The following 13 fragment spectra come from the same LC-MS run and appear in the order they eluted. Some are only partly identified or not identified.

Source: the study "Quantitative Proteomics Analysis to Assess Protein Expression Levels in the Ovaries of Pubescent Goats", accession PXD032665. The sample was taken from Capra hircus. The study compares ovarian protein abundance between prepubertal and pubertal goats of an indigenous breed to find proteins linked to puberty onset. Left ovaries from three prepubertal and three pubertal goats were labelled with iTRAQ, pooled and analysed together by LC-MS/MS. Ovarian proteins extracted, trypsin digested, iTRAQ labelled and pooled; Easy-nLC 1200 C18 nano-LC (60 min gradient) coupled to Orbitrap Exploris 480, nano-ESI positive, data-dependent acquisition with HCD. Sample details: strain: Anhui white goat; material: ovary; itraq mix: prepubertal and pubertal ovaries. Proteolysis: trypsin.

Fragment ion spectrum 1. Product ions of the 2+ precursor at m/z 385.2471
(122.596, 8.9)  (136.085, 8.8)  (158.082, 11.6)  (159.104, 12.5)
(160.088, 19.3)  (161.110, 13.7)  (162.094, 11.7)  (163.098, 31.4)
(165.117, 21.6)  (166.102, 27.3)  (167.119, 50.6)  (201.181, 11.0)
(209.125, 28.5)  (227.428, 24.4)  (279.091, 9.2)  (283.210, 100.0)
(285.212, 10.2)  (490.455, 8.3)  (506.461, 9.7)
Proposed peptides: no confident match
Observed mass: 768.480 Da

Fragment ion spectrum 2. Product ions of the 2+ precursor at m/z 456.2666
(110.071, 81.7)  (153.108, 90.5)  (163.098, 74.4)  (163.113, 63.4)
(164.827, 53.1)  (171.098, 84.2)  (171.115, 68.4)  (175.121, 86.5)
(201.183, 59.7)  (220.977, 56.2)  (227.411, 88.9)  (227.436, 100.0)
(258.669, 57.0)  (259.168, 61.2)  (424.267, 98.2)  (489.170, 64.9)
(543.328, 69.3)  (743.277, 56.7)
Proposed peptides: not identified
Observed mass: 910.519 Da

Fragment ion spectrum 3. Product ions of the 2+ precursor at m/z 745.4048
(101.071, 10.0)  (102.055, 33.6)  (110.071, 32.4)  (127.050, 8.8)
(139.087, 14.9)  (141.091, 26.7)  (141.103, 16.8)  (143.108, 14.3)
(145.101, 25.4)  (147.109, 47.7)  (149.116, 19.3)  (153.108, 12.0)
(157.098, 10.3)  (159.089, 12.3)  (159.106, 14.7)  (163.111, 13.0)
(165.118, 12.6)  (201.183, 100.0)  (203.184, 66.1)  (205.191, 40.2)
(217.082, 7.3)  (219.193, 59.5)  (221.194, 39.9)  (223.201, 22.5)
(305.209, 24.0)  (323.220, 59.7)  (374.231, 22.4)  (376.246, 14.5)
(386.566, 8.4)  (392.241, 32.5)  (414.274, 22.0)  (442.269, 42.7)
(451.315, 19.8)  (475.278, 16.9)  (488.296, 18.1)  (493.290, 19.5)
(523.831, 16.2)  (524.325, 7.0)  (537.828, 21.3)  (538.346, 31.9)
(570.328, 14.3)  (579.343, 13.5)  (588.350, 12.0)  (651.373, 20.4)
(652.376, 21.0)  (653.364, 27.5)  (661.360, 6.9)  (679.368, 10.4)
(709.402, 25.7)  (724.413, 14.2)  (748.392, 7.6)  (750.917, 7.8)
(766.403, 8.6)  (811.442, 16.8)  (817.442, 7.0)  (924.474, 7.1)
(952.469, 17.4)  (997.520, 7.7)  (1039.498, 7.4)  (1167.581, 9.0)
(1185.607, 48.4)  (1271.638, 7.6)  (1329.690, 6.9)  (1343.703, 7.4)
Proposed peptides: no peptide assigned
Observed mass: 1488.795 Da

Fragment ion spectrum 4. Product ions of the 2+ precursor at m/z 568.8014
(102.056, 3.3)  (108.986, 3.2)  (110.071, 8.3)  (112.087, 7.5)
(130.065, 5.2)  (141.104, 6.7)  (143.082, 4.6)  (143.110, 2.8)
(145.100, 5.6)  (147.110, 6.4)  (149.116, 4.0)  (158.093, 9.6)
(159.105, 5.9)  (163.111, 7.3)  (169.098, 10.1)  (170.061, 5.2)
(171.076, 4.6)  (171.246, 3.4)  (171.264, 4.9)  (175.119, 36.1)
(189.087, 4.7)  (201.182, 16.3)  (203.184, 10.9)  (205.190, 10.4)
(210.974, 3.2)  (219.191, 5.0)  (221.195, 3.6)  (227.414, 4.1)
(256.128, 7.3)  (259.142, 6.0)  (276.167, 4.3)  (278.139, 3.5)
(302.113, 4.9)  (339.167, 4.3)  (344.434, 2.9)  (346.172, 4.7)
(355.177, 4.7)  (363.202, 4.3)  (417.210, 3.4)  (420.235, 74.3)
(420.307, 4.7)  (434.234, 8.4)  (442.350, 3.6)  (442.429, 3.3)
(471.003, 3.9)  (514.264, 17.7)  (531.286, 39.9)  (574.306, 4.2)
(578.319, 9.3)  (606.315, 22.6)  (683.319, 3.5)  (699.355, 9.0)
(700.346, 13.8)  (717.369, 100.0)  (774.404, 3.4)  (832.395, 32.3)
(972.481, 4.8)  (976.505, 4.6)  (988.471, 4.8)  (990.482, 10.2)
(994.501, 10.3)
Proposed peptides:
#1 (itraq8)-DWPASTR (95%)
Theoretical neutral mass: 1135.5929 Da; Mass error: -4.1 ppm; Matched intensity: 64%; Observed mass: 1135.588 Da
Assigned peaks:
175.119 → y1
276.167 → y2
363.202 → y3
434.234 → y4
531.286 → y5
717.369 → y6
420.235 → b1
606.315 → b2
774.404 → b4
158.093 → y1-NH3
259.142 → y2-NH3
346.172 → y3-NH3
417.210 → y4-NH3
514.264 → y5-NH3
699.355 → y6-H2O
700.346 → y6-NH3
578.319 → a2
141.104 → internal-PA-CO
169.098 → internal-PA
171.076 → internal-ST-H2O
189.087 → internal-ST
256.128 → internal-PAS
355.177 → internal-WPA
112.087 → R-NH3 immonium

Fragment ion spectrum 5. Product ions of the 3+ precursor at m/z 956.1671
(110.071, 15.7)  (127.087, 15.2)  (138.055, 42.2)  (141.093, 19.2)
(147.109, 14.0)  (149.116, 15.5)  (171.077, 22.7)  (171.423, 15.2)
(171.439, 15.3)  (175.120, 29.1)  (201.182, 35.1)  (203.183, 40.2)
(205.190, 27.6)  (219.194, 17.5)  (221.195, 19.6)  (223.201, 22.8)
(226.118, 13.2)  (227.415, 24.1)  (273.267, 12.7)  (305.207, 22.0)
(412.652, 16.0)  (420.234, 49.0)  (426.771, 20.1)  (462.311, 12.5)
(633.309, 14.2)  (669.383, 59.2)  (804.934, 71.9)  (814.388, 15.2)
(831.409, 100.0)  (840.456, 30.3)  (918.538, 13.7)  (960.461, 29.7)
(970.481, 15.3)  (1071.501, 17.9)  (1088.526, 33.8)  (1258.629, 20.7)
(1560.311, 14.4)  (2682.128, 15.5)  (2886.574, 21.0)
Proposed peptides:
#1 (itraq8)-DK(itraq8)VASGGGGVGDAVQEPTTGNWR (90%)
Theoretical neutral mass: 2865.4831 Da; Mass error: -1.3 ppm; Matched intensity: 49%; Source protein: Dynamin-1-like protein (A0A8C2ND75); Species: Capra hircus; Observed mass: 2865.479 Da
Assigned peaks:
175.120 → y1
633.309 → y5
831.409 → y7
960.461 → y8
1088.526 → y9
1258.629 → y11
420.234 → b1
426.771 → b2++
669.383 → b9++
804.934 → b12++
840.456 → b13++
814.388 → y7-NH3
1071.501 → y9-NH3

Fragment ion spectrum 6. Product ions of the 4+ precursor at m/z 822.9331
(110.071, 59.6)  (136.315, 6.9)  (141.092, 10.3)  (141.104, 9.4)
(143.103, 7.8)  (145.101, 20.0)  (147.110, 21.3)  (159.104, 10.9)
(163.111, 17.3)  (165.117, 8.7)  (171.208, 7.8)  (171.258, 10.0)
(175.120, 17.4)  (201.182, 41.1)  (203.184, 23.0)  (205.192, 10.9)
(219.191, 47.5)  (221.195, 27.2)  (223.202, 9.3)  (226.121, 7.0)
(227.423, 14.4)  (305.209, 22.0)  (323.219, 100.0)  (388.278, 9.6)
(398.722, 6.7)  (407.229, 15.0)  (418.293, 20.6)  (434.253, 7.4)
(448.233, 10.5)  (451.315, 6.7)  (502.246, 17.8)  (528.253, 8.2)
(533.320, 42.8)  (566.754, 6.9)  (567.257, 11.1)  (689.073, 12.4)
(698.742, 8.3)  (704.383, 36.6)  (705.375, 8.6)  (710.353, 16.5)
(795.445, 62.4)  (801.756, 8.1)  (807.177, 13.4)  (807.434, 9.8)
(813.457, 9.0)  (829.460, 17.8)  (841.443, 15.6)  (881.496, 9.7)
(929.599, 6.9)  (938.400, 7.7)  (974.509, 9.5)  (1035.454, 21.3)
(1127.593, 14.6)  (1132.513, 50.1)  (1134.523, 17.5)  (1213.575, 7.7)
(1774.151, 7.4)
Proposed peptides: no reliable match
Observed mass: 3287.703 Da

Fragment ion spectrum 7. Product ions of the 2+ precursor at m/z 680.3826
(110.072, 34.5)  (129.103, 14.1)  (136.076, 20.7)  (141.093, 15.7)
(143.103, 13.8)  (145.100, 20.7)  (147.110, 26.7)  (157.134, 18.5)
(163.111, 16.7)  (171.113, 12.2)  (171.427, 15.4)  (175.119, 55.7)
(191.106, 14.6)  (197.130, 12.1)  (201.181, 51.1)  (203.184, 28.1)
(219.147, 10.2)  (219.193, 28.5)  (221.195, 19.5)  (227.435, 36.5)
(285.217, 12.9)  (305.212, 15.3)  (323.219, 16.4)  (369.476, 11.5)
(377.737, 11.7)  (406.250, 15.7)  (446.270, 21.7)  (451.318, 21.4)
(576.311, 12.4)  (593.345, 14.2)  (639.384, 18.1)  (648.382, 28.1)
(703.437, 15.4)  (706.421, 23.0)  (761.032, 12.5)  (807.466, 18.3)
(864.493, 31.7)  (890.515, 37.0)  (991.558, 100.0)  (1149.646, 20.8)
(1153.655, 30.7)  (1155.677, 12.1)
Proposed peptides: not identified
Observed mass: 1358.751 Da

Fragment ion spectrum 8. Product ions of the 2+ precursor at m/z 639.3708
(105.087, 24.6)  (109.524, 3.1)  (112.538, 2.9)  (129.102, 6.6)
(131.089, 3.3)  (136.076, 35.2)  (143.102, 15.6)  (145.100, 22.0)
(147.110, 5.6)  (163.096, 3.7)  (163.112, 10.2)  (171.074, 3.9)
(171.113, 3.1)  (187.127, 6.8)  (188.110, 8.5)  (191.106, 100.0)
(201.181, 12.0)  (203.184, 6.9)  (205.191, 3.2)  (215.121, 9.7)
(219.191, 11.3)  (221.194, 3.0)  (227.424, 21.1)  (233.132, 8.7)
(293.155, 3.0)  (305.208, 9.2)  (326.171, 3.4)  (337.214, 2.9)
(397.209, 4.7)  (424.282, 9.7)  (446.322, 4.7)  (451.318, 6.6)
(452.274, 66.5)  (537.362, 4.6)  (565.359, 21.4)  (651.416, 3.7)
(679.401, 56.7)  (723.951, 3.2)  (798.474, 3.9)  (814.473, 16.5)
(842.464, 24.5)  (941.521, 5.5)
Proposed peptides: none found
Observed mass: 1276.727 Da

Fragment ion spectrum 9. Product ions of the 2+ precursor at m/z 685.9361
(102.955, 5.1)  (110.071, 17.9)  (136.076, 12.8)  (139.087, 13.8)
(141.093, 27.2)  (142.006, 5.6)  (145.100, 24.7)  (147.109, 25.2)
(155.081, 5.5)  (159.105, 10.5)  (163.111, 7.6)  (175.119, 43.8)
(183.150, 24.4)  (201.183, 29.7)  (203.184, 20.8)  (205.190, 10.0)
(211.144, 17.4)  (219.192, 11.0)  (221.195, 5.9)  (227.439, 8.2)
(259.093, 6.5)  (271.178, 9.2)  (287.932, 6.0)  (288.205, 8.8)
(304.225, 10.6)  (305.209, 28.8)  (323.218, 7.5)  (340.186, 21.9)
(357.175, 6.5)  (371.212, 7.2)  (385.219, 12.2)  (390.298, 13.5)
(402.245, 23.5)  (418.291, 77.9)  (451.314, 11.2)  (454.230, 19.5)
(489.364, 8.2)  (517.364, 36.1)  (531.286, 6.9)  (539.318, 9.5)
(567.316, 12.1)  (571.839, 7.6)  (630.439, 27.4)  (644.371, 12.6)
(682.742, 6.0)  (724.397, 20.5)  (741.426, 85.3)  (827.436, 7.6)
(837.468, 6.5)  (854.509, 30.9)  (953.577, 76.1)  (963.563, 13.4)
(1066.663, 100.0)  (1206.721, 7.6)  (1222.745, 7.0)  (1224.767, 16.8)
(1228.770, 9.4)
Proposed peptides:
#1 (itraq8)-IVIPIENIR (99%)
Theoretical neutral mass: 1369.8600 Da; Mass error: -1.7 ppm; Matched intensity: 58%; Source protein: DNA polymerase (POLA1, A0A452EXK3); Species: Capra hircus; Observed mass: 1369.858 Da
Assigned peaks:
175.119 → y1
288.205 → y2
402.245 → y3
531.286 → y4
644.371 → y5
741.426 → y6
371.212 → y6++
854.509 → y7
953.577 → y8
418.291 → b1
517.364 → b2
630.439 → b3
271.178 → y2-NH3
385.219 → y3-NH3
724.397 → y6-NH3
837.468 → y7-NH3
390.298 → a1
489.364 → a2
183.150 → internal-IP-CO
211.144 → internal-IP
340.186 → internal-PIE
357.175 → internal-IEN
454.230 → internal-PIEN
567.316 → internal-PIENI
305.209 → tag ion

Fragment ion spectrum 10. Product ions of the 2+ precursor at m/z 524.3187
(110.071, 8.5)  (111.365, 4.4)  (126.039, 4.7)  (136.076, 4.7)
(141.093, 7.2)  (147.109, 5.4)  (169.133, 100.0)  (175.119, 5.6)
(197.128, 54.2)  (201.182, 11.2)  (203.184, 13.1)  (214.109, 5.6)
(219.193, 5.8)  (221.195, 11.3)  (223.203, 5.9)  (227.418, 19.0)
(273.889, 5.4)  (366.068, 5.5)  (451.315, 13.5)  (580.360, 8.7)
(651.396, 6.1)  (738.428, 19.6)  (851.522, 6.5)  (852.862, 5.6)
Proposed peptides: unidentified
Observed mass: 1046.623 Da

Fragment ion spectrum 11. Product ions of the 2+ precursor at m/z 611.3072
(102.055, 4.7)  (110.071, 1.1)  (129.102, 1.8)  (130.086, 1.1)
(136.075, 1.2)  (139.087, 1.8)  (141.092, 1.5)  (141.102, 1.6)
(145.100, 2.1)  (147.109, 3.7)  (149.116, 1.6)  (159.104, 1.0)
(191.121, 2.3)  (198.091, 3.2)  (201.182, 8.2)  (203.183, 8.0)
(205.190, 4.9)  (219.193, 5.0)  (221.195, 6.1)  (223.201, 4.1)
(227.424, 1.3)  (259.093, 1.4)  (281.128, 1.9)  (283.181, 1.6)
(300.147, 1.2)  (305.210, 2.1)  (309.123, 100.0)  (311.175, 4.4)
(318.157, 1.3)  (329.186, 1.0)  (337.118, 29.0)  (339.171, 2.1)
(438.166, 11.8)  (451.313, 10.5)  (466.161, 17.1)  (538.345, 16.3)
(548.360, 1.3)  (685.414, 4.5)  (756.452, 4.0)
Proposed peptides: no reliable match
Observed mass: 1220.600 Da

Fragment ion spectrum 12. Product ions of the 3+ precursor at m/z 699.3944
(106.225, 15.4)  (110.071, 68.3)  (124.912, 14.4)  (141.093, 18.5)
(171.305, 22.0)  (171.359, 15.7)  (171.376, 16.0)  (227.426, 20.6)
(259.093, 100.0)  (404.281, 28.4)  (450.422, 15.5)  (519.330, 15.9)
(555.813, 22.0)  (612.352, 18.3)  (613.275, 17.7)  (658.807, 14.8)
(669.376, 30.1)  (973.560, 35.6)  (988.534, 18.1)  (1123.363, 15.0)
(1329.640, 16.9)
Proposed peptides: none found
Observed mass: 2095.161 Da

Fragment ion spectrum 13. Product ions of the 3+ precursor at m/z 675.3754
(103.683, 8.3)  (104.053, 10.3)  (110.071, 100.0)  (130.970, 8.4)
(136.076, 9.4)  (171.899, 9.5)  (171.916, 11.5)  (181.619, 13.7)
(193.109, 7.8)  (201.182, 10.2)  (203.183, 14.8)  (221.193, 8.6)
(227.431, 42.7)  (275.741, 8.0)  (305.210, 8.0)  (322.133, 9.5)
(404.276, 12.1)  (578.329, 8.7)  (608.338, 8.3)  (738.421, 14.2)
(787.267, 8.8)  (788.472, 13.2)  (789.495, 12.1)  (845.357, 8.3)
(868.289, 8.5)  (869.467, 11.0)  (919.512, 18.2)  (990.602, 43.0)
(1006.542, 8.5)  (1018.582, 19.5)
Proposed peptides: unknown
Observed mass: 2023.104 Da